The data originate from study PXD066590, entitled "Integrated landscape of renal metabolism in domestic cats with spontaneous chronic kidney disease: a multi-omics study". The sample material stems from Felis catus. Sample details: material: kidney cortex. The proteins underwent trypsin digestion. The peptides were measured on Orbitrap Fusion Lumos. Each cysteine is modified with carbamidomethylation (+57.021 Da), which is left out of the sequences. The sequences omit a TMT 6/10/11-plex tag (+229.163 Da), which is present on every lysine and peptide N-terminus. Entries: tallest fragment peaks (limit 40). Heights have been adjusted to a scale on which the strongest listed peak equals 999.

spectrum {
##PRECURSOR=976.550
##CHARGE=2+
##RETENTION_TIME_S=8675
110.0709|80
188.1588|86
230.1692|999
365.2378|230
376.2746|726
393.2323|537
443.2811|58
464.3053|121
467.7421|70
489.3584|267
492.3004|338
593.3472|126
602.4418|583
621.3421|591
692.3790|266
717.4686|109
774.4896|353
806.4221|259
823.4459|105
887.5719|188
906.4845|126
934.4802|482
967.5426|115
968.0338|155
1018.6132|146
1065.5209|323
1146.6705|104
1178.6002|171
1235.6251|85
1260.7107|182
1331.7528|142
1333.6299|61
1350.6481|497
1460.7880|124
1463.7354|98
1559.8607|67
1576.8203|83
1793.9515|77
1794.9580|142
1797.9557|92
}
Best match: YVEANQMLGDLIK (99%)
Chemical formula: C82[13C]8H148N18[15N]2O25S
Bond coverage: 12 of 12
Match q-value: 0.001
Protein match: pyruvate carboxylase (PC, A0ABI8ASF2)
Residues: 959-971
Taxon: Felis catus
Precursor neutral mass: 1951.085 Da
Specificity: one end was not made by the enzyme
Identified fragments: 230.1692: intact tag; 365.2378: a1; 376.2746: y1; 393.2323: b1; 464.3053: a2; 489.3584: y2; 492.3004: b2; 593.3472: a3; 602.4418: y3; 621.3421: b3; 692.3790: b4; 717.4686: y4; 774.4896: y5; 806.4221: b5; 887.5719: y6; 906.4845: a6; 934.4802: b6; 967.5426: parent-H2O^2+; 968.0338: parent-NH3^2+; 1018.6132: y7; 1065.5209: b7; 1146.6705: y8; 1178.6002: b8; 1235.6251: b9; 1260.7107: y9; 1331.7528: y10; 1333.6299: b10-NH3; 1350.6481: b10; 1460.7880: y11; 1463.7354: b11; 1559.8607: y12; 1576.8203: b12